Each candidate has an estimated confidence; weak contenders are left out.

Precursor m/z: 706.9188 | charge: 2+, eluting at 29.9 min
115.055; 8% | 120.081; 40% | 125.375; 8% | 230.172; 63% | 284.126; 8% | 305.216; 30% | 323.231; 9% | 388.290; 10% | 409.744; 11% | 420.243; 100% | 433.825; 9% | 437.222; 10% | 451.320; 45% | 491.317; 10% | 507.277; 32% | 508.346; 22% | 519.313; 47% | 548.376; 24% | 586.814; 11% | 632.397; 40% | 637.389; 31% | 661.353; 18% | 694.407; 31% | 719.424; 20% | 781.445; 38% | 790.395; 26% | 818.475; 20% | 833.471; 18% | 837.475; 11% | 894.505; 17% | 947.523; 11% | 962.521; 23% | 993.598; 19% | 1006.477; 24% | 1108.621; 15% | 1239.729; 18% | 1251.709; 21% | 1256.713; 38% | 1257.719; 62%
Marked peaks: 451.320 -> y1 +K[+304.2071] | 637.389 -> y3 +GE | 694.407 -> y4 +G | 781.445 -> y5 +S | 993.598 -> y7 +VL | 420.243 -> b1 +[+304.2071]-D | 519.313 -> b2 +V | 632.397 -> b3 +L | 719.424 -> b4 +S | 833.471 -> b6 +GG | 962.521 -> b7 +E | 491.317 -> a2 | 305.216 -> whole tag
Sequences that fit:
#1 [+304.2071]-DVLSGGEK[+304.2071] (confidence 0.99)
Modified residues: a TMTpro tag on the N-terminus and a TMTpro tag on K8
Calculated mass: 1411.8168 Da
Error: +4.4 ppm
Backbone bonds with an ion: 7 of 7
Stretches of unproven order: none

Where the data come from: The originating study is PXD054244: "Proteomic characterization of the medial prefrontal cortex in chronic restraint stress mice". Sample species: Mus musculus. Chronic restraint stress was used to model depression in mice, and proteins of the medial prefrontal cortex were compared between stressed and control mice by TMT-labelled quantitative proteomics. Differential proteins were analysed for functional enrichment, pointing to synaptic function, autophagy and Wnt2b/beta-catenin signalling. Experimental condition: material: medial prefrontal cortex. Protease for the digest: trypsin. Analysis was carried out on Orbitrap Fusion Lumos.